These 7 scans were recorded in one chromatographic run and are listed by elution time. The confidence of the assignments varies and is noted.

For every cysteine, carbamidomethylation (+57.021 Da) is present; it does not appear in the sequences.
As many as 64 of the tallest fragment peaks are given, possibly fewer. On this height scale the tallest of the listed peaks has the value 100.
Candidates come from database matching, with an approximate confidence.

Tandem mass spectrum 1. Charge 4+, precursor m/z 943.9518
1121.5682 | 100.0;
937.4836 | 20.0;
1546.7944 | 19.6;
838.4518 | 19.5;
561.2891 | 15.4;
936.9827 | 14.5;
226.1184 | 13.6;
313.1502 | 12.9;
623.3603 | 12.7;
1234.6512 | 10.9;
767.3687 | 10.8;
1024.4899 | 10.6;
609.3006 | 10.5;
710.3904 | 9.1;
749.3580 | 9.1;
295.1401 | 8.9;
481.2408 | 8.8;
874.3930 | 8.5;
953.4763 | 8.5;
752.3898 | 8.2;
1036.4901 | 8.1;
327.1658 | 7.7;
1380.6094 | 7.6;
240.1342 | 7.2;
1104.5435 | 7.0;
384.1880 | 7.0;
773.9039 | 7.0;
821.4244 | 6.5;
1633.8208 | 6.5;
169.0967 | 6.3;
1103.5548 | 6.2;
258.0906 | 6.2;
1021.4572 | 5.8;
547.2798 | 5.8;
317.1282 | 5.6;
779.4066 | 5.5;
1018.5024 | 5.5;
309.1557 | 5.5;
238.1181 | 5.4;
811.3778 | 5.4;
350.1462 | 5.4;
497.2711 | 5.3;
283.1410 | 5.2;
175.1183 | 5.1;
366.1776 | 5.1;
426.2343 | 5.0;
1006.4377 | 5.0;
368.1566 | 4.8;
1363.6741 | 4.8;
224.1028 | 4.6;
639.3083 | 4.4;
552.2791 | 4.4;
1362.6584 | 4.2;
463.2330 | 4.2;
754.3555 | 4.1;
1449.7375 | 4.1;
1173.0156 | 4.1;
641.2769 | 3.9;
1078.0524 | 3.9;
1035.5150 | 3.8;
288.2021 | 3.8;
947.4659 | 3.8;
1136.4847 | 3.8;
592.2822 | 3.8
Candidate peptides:
1. GS[Phospho]PGSIQGTPCPGTQLGPQPAASPSQLPADQSPHTLR, 0.60
2. GSPGS[Phospho]IQGTPCPGTQLGPQPAASPSQLPADQSPHTLR, 0.20
3. GSPGSIQGT[Phospho]PCPGTQLGPQPAASPSQLPADQSPHTLR, 0.15
Same sequence; the site is what is uncertain.
Protein's organism: Mus musculus
What each peak is for the first candidate: 169.10 PA internal | 175.12 y1 | 224.10 b3-H3PO4 | 226.12 PQ internal | 240.13 PAA internal | 258.09 PC internal | 283.14 GPQ internal | 288.20 y2 | 295.14 PSQ-H2O internal | 313.15 PSQ internal | 327.17 PAAS internal | 368.16 b5-H3PO4 | 384.19 QGTP internal | 426.23 PSQL internal | 481.24 b6-H3PO4 | 497.27 PGTQL internal | 552.28 y10-H2O²⁺ | 561.29 y10²⁺ | 609.30 b7-H3PO4 | 623.36 y5 | 710.39 y6 | 767.37 b9-H3PO4 | 773.90 y14²⁺ | 821.42 y7-NH3 | 838.45 y7 | 936.98 y18²⁺ | 937.48 y18²⁺ iso1 | 953.48 y8 | 1078.05 y21²⁺ | 1103.55 y10-H2O | 1104.54 y10-NH3 | 1121.57 y10 | 1234.65 y11 | 1449.74 y13 | 1546.79 y14 | 1633.82 y15

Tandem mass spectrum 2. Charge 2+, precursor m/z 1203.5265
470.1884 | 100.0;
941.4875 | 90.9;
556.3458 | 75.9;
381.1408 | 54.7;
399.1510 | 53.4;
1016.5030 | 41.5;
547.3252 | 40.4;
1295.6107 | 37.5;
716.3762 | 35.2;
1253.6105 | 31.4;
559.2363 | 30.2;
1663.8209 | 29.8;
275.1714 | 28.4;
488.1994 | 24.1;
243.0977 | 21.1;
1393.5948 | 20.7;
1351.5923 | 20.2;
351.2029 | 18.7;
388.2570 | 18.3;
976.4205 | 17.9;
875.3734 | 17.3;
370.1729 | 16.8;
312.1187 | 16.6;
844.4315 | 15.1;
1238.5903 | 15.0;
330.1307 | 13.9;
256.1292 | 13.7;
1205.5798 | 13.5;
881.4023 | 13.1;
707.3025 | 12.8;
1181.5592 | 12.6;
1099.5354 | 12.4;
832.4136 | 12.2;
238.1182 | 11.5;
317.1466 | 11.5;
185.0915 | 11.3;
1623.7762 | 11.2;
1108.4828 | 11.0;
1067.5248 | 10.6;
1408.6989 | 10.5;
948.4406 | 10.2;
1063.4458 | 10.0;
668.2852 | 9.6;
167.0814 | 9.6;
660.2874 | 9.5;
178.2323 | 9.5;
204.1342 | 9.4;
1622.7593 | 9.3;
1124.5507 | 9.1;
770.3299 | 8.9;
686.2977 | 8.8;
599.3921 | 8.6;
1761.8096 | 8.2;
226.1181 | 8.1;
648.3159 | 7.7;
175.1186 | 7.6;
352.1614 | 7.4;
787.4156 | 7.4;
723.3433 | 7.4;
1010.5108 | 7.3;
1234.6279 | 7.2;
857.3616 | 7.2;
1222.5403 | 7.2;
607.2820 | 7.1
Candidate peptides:
1. EDSPLGSPGSQPGT[Phospho]PDEQPVFGK, 0.90
Protein's organism: Mus musculus
What each peak is: 204.13 y2 | 351.20 y3 | 547.33 y5 | 668.29 b7-H2O | 686.30 b7 | 1016.50 y9 | 1099.54 y10-H3PO4 | 1253.61 y12-H3PO4 | 1351.59 y12

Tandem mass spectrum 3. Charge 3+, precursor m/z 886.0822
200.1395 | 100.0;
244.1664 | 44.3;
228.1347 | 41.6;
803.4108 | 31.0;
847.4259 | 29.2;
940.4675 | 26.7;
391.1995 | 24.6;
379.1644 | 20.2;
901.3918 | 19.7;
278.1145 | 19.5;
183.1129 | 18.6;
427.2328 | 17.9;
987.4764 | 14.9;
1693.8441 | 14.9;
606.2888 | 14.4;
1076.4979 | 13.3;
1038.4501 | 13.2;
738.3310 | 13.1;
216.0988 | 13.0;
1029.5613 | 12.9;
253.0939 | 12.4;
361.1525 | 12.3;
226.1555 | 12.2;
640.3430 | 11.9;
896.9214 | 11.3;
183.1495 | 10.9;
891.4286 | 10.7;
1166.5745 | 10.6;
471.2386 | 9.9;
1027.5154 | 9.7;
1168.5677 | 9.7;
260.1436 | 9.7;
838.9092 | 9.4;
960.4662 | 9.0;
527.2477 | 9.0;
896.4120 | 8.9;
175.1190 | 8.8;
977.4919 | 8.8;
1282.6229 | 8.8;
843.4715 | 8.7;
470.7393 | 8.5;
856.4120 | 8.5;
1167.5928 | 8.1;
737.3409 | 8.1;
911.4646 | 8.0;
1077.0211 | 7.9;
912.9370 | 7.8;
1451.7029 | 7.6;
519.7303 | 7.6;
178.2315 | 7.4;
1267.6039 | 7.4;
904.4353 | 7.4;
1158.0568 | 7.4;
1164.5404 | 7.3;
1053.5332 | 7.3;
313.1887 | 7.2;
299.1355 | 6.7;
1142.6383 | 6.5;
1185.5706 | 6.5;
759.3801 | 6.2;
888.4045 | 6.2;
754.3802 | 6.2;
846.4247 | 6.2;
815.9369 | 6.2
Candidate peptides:
1. NLYNTMKPSNLDNLHYNVNS[Phospho]PK, 0.99
Protein's organism: Mus musculus
What each peak is: 200.14 a2 | 216.10 NT internal | 226.16 y2-H2O | 228.13 b2 | 244.17 y2 | 260.14 MK internal | 278.11 YN internal | 299.14 PSN internal | 313.19 y3-H3PO4 | 361.15 y6-NH3²⁺ | 379.16 YNT internal | 391.20 b3 | 427.23 y4-H3PO4 | 470.74 y8-H3PO4²⁺ | 471.24 y8-H3PO4²⁺ iso1 | 519.73 y8²⁺ | 527.25 PSNLD internal | 606.29 b5 | 640.34 y6-H3PO4 | 737.34 b6 | 738.33 y6 | 803.41 y7-H3PO4 | 847.43 b7-H2O | 896.41 y15²⁺ | 896.92 y15²⁺ iso1 | 901.39 y7 | 911.46 y16-H3PO4²⁺ | 940.47 y8-H3PO4 | 960.47 y16²⁺ | 1027.52 y18-H3PO4²⁺ | 1038.45 y8 | 1053.53 y9-H3PO4 | 1076.50 y18²⁺ | 1158.06 b20-H3PO4²⁺ | 1167.59 y10-H3PO4 | 1282.62 y11-H3PO4 | 1693.84 y15-H3PO4

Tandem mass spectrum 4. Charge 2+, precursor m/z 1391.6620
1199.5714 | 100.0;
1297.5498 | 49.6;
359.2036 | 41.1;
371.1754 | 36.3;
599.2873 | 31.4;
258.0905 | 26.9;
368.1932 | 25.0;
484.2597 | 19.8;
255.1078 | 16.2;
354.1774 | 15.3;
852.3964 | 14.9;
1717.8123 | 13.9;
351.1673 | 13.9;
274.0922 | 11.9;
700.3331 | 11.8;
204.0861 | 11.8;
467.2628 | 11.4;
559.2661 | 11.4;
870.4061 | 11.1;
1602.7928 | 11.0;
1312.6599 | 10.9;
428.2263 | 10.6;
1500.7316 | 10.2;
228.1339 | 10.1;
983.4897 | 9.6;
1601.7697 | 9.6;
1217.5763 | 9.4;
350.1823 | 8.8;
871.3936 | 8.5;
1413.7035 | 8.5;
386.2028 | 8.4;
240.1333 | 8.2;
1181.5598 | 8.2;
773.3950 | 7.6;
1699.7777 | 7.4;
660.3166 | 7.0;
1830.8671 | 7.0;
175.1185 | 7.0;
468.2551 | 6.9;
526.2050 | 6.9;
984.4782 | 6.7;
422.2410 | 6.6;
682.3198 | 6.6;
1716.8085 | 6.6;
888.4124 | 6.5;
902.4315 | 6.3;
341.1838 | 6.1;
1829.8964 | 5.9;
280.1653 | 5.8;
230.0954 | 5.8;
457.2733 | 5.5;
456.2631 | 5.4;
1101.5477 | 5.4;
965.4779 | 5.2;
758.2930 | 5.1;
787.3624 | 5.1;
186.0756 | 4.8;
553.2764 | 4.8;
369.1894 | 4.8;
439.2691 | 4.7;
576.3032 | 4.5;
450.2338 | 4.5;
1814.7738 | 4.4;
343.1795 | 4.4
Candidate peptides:
1. LNGTVPCLLDTSTIPAEELTMS[Phospho]PSR, 0.98
Protein's organism: Mus musculus
What each peak is: 175.12 y1 | 228.13 b2 | 230.10 PC-CO internal | 258.09 PC internal | 359.20 y3 | 368.19 b4-H2O | 371.18 PCL internal | 386.20 b4 | 428.23 y4-H3PO4 | 467.26 b5-H2O | 484.26 PCLL internal | 526.21 y4 | 559.27 y5-H3PO4 | 599.29 PCLLD internal | 660.32 y6-H3PO4 | 700.33 PCLLDT internal | 758.29 y6 | 773.40 y7-H3PO4 | 902.43 y8-H3PO4 | 1199.57 y11-H3PO4 | 1297.55 y11 | 1312.66 y12-H3PO4 | 1413.70 y13-H3PO4 | 1500.73 y14-H3PO4 | 1601.77 y15-H3PO4 | 1699.78 y15 | 1716.81 y16-H3PO4 | 1814.77 y16 | 1829.90 y17-H3PO4

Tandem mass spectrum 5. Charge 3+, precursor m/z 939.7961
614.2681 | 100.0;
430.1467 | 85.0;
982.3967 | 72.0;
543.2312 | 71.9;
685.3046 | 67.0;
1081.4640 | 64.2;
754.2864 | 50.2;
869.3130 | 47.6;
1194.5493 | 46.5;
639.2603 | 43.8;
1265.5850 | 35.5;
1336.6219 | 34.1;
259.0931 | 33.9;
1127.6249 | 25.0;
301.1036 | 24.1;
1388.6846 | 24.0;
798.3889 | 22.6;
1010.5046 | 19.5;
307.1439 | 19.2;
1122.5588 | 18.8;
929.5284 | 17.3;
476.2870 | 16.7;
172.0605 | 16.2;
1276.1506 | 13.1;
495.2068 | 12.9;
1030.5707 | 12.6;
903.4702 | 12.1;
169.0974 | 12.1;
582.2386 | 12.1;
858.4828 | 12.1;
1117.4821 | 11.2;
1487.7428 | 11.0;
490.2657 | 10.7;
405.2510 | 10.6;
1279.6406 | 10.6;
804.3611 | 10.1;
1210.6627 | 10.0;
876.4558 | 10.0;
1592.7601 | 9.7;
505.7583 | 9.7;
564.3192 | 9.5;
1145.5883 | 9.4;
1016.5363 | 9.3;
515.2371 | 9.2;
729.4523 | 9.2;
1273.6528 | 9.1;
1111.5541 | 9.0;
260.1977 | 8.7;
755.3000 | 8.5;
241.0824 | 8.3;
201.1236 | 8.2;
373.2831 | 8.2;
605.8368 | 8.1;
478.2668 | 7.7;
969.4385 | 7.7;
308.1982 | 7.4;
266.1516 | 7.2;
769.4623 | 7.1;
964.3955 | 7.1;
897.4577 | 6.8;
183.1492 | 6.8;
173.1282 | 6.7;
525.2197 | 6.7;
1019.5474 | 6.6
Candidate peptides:
1. APPPLPPVYSMETET[Phospho]PTAEDIQLLK, 0.95
Protein's organism: Mus musculus
What each peak is: 169.10 b2 | 260.20 y2 | 266.15 b3 | 373.28 y3 | 476.29 b5 | 564.32 y10²⁺ | 605.84 y11-H3PO4²⁺ | 729.45 y6 | 769.46 b8 | 858.48 y7 | 929.53 y8 | 1019.55 b10 | 1030.57 y9 | 1122.56 y20-H3PO4²⁺ | 1127.62 y10 | 1210.66 y11-H3PO4 | 1276.15 y23-H3PO4²⁺ | 1279.64 b12 | 1592.76 b15-H3PO4
Probable co-eluting peptide: DFKVDQEIMNIIQER (2+, m/z 939.48): 490.27 b4 | 903.47 y7 | 1273.65 y10 | 1388.68 y11

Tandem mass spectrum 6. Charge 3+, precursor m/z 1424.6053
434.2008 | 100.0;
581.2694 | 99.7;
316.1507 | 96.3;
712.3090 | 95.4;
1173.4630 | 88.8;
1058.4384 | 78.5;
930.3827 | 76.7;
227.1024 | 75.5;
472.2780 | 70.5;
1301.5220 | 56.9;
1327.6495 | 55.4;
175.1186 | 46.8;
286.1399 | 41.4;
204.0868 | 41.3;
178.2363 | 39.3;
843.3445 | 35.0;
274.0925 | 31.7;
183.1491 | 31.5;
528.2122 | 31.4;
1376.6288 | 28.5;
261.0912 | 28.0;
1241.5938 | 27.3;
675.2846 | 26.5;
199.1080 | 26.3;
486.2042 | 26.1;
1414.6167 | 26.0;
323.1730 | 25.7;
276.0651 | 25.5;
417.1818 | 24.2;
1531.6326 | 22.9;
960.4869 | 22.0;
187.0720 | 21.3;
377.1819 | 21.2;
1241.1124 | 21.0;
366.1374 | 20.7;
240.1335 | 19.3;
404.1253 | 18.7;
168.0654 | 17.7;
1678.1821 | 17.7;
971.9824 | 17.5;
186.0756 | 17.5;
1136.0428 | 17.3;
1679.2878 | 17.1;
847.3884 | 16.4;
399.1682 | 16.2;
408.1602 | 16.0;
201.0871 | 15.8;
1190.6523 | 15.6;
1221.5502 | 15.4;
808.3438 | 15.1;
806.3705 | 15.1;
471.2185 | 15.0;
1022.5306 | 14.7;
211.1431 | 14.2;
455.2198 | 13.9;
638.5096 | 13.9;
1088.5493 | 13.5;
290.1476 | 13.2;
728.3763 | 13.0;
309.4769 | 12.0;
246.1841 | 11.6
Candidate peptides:
1. EGVMEFLLANHPLDCPICDQGGECDLQDQSMMFGSDR, 0.90
Protein's organism: Mus musculus
What each peak is: 175.12 y1 | 183.15 PL-CO internal | 187.07 b2 | 211.14 PL internal | 261.09 ME internal | 276.07 DC internal | 286.14 b3 | 290.15 y2 | 377.18 y3 | 399.17 b4-H2O | 404.13 CDQ internal | 408.16 MEF internal | 417.18 b4 | 434.20 y4 | 486.20 PLDC internal | 528.21 b5-H2O | 581.27 y5 | 675.28 b6-H2O | 712.31 y6 | 806.37 b7 | 843.34 y7 | 930.38 y8 | 1058.44 y9 | 1173.46 y10 | 1241.59 b11 | 1301.52 y11 | 1414.62 y12

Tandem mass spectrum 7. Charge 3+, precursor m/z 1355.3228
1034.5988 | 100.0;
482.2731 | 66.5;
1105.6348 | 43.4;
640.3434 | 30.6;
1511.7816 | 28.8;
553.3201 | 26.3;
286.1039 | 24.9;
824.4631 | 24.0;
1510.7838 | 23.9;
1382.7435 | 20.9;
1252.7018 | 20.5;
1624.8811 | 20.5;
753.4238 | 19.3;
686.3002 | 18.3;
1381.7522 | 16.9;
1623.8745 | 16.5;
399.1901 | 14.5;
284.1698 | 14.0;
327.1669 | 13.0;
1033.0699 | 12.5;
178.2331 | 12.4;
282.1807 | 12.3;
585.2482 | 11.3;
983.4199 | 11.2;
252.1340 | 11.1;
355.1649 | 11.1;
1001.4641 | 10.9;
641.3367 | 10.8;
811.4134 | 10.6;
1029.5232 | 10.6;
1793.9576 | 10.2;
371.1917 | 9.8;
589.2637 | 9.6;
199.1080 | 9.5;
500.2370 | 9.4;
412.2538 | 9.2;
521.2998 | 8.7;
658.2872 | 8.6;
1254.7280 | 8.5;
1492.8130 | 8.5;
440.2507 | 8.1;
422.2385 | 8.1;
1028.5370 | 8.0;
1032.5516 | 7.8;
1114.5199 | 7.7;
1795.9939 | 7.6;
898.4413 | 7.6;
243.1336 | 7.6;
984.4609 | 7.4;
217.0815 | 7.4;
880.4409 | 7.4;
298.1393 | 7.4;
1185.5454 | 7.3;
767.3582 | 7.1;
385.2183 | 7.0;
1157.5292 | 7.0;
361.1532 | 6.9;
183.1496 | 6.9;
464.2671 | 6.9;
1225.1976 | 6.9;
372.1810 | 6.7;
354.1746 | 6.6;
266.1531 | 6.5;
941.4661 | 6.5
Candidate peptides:
1. TDS[Phospho]LTGEDSLLDCSLLSNPTAGLLEEFAPIALSAPTHK, 0.40
2. TDSLTGEDSLLDCSLLS[Phospho]NPTAGLLEEFAPIALSAPTHK, 0.15
3. TDSLTGEDS[Phospho]LLDCSLLSNPTAGLLEEFAPIALSAPTHK, 0.15
4. TDSLTGEDSLLDCS[Phospho]LLSNPTAGLLEEFAPIALSAPTHK, 0.10
Same sequence; the site is what is uncertain.
Protein's organism: Mus musculus
What each peak is for the first candidate: 199.11 PT internal | 217.08 b2 | 243.13 LE internal | 282.18 API internal | 284.17 y2 | 286.10 b3-H3PO4 | 327.17 PTAG internal | 361.15 CSL internal | 385.22 y3 | 399.19 b4-H3PO4 | 440.25 PTAGL internal | 464.27 y4-H2O | 482.27 y4 | 500.24 b5-H3PO4 | 640.34 y6 | 686.30 b7-H3PO4 | 753.42 y7 | 824.46 y8 | 1034.60 y10 | 1105.63 y11 | 1114.52 b11-H3PO4 | 1252.70 y12 | 1381.75 y13 | 1382.74 y13 iso1 | 1510.78 y14 | 1511.78 y14 iso1 | 1623.87 y15 | 1624.88 y15 iso1 | 1793.96 y17

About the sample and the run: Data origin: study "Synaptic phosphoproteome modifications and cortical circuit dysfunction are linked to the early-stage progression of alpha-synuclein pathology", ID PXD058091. The specimen is from Mus musculus. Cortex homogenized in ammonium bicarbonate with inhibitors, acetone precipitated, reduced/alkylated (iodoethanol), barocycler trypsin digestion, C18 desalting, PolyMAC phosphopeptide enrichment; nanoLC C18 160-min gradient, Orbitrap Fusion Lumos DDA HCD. Conditions of this sample: strain: C57; material: sensorimotor cortex homogenate; treatment: alpha-synuclein preformed fibrils; time: 3 months post-injection; extract: phosphopeptide enrichment (PolyMAC). Digestion of the proteins employed trypsin. Fragment spectra were generated by HCD and measured on Orbitrap Fusion Lumos.